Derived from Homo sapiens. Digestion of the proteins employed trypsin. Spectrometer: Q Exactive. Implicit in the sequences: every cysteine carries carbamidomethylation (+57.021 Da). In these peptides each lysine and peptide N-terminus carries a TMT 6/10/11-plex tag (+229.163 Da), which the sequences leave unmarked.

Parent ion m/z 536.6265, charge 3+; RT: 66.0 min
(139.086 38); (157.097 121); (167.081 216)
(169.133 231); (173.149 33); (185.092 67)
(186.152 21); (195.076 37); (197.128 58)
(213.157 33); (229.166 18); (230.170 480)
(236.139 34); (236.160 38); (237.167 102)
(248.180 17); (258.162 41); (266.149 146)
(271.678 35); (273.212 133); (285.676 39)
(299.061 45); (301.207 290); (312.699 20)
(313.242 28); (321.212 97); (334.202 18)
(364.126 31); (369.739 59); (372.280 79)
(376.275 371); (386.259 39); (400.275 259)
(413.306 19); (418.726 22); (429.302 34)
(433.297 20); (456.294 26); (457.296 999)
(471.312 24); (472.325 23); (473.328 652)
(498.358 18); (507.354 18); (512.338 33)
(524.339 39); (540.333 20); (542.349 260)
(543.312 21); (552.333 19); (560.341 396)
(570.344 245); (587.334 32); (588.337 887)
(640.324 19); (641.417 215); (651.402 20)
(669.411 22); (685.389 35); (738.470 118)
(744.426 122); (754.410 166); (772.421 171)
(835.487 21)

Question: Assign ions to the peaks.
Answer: y1 = 376.275 | y2 = 473.328 | y2^2 = 237.167 | y3 = 640.324 | y5^2 = 418.726 | b1 = 301.207 | b2 = 400.275 | b3 = 457.296 | b4 = 588.337 | b5 = 685.389 | b6 = 772.421 | y3-H3PO4 = 542.349 | y3-H3PO4^2 = 271.678 | y4-H3PO4 = 641.417 | y4-H3PO4^2 = 321.212 | y5-H3PO4 = 738.470 | y5-H3PO4^2 = 369.739 | b6-H2O = 754.410 | a1 = 273.212 | a2 = 372.280 | a3 = 429.302 | a4 = 560.341 | a6 = 744.426 | internal-VG = 157.097 | internal-PS-H2O = 167.081 | internal-PV-CO = 169.133 | internal-PS = 185.092 | internal-PV = 197.128 | internal-PVS[Phospho] = 364.126 | cleaved tag = 230.170

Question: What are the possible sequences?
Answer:
#1 AVGMPSPVS[Phospho]PK, probability 0.99

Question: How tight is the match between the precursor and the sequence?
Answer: Calculation gives m/z 536.6259, hence an error of +1.1 ppm.